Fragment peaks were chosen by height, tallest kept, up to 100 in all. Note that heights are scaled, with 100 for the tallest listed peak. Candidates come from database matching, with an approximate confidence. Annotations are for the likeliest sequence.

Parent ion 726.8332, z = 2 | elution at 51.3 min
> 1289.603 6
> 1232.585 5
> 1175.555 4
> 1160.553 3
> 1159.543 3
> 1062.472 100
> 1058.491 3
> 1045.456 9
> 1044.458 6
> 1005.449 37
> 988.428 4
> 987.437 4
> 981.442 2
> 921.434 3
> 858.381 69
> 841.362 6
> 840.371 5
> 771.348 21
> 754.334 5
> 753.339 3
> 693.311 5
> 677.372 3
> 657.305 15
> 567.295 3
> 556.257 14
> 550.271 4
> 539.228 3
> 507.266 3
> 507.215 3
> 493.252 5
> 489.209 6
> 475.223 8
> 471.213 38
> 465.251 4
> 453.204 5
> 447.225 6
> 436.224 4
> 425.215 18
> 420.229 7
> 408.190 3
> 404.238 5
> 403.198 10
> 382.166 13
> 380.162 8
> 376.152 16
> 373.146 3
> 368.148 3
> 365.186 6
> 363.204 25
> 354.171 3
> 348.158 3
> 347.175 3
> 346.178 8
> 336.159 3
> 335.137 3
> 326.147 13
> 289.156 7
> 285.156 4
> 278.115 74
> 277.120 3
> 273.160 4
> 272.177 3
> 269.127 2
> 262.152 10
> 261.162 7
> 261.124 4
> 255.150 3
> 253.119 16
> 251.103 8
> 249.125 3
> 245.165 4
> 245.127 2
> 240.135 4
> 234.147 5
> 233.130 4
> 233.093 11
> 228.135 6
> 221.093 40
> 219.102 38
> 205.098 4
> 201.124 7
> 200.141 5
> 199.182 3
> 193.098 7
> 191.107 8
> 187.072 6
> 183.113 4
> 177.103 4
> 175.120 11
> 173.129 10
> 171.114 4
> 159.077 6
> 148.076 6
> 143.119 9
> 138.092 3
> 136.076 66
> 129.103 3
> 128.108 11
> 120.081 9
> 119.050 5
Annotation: 175.12 y1 +R | 262.15 y2 +S | 425.22 y3 +Y | 556.26 y4 +M | 657.31 y5 +T | 771.35 y6 +N | 858.38 y7 +S | 1005.45 y8 +F | 1062.47 y9 +G | 1175.56 y10 +L | 1232.59 y11 +G | 1289.60 y12 +G | 221.09 b2 +YG | 278.12 b3 +G | 245.13 y2-NH3 | 408.19 y3-NH3 | 539.23 y4-NH3 | 753.34 y6-H2O | 840.37 y7-H2O | 841.36 y7-NH3 | 987.44 y8-H2O | 988.43 y8-NH3 | 1044.46 y9-H2O | 193.10 a2 | 143.12 GL-CO internal | 171.11 GL internal | 177.10 GF-CO internal | 205.10 GF internal | 228.14 GGL internal | 233.09 YS-H2O internal | 251.10 YS internal | 285.16 GGLG internal | 120.08 immonium F | 136.08 immonium Y
Proposed sequence: YGGLGFSNTMYSR
Reliability: very high
Runners-up: nothing close
Explained intensity: 58%; Backbone bonds with an ion: 12 of 12; From protein: Complex I assembly factor ACAD9, mitochondrial (ACAD9, Q9H845); Residues: 115-127; Measured neutral mass: 1451.652 Da

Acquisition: The sample is from Homo sapiens. The data were collected using HCD fragmentation.